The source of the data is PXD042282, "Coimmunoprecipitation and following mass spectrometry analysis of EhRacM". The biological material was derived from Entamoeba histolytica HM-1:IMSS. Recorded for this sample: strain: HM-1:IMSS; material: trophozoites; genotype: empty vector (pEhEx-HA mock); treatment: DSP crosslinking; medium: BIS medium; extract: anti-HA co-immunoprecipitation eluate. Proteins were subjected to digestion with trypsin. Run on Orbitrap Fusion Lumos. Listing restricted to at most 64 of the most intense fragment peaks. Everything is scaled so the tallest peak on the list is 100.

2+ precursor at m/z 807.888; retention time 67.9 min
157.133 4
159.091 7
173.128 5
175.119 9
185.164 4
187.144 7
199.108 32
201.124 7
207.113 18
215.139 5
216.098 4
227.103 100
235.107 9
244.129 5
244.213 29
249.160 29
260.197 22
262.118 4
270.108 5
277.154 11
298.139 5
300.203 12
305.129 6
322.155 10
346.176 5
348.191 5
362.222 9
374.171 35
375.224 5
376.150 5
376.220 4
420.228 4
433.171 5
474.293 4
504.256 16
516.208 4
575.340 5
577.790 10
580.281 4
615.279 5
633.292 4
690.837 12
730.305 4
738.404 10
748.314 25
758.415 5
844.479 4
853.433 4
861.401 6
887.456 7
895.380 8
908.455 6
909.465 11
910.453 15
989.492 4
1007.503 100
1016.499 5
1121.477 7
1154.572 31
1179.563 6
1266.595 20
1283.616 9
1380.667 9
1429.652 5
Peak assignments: 260.197 y2+, 375.224 y3+, 474.293 y4+, 575.340 y5+, 738.404 y6+, 853.433 y7+, 910.453 y8+, 1007.503 y9+, 504.256 y9++, 1154.572 y10+, 577.790 y10++, 1283.616 y11+, 1380.667 y12+, 690.837 y12++, 235.107 b2+, 989.492 y9-H2O+, 1266.595 y11-NH3+, 207.113 a2+, 270.108 int PGD, 298.139 int APE, 374.171 int PEF, 433.171 int PGDY, 633.292 int PGDYTV
Shortlist: {"YAPEFPGDYTVDIK": 0.99}
Monoisotopic mass: 1613.7613 Da | Explained intensity: 45% | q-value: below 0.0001 | Protein match: Actin binding protein, putative (EHI_104390, C4LZ50) | Species: Entamoeba histolytica | Order taken from the database: Y1-A2, I13-K14